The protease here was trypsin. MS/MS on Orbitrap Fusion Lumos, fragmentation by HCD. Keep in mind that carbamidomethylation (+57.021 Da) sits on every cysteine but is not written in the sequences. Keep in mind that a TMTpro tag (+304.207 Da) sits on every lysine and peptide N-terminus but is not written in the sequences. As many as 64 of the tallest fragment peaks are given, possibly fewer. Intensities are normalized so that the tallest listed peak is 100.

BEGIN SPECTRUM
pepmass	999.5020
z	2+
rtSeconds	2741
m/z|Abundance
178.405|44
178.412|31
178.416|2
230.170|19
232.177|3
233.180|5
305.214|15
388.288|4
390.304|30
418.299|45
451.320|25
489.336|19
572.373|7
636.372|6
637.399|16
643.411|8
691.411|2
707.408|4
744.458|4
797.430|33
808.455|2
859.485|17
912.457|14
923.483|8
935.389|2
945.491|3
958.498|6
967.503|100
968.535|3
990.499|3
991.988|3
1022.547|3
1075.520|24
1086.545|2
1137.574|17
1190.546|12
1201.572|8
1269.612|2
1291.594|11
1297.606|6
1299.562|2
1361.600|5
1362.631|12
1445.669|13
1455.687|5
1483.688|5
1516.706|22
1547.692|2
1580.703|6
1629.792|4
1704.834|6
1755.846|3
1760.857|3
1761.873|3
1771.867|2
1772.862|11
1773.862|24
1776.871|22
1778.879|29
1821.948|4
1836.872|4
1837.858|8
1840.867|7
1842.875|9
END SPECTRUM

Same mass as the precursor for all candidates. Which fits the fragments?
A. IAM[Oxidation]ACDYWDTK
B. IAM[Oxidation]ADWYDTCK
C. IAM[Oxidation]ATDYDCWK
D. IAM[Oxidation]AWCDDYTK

IAM[Oxidation]ATDYDCWK, candidate C. Counting the matched b and y ions gives 9 for A, 10 for B, 19 for C and 10 for D.

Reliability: near certain, 99%
Labelled peaks: 305.214: whole tag, 390.304: a1, 418.299: b1, 451.320: y1, 489.336: b2, 572.373: b3-CH4SO, 636.372: b3, 637.399: y2, 643.411: b4-CH4SO, 707.408: b4, 744.458: b5-CH4SO, 797.430: y3, 808.455: b5, 859.485: b6-CH4SO, 912.457: y4, 923.483: b6, 967.503: prec-CH4SO^2, 990.499: prec-H2O^2, 1022.547: b7-CH4SO, 1075.520: y5, 1086.545: b7, 1137.574: b8-CH4SO, 1190.546: y6, 1201.572: b8, 1291.594: y7, 1297.606: b9-CH4SO, 1361.600: b9, 1362.631: y8, 1445.669: y9-CH4SO, 1483.688: b10-CH4SO, 1516.706: y10-CH4SO, 1547.692: b10, 1580.703: y10